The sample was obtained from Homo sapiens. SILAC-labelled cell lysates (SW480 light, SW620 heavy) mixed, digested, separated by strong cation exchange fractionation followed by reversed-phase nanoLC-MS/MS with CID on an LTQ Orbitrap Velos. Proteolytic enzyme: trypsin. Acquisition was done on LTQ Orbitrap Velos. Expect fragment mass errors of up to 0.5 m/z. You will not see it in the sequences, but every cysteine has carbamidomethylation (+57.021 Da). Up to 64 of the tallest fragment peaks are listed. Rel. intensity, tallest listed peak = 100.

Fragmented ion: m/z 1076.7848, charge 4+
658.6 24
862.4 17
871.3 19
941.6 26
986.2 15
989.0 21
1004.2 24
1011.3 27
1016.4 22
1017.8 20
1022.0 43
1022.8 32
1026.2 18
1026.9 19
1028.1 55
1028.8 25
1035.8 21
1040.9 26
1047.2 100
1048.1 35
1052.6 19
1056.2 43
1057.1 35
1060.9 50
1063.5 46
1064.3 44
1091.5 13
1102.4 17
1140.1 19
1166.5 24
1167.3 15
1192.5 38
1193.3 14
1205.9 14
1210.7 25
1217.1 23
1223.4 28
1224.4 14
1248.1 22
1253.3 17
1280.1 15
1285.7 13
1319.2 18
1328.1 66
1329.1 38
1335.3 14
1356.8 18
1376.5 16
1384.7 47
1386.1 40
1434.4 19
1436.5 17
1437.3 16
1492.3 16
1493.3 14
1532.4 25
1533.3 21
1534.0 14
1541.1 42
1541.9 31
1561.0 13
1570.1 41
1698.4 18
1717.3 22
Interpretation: HTGPGILSM[Oxidation]ANAGPNTNGSQFFICTAKTEWLDGKHVVFGK
Reliability: 90%
Close rivals: none
Modified residues: oxidation on M9; Chemical formula: C191H291N53O57S2; Monoisotopic mass: 4303.0943 Da; Mass error: +3.7 ppm; Intensity explained: 32%; Protein's organism: Homo sapiens; Neutral mass: 4303.110 Da; Stretches of unproven order: H1-A12, P14-N17, G18-Q20, F21-E29, W30-D32, G33-K40
Marked peaks: y28 3+ (1047.2) | y23 2+ (1328.1) | y27 3+ (1028.1) | y27 2+ (1541.1) | y28 2+ (1570.1) | b27-H2O 2+ (1386.1) | y20 2+ (1192.5) | b13 (1223.4) | y27-H2O 2+ (1532.4) | b12 (1166.5) | b32 2+ (1717.3) | b21-H2O 2+ (1026.2) | b12 iso1 (1167.3) | b13 iso1 (1224.4) | y11 (1285.7)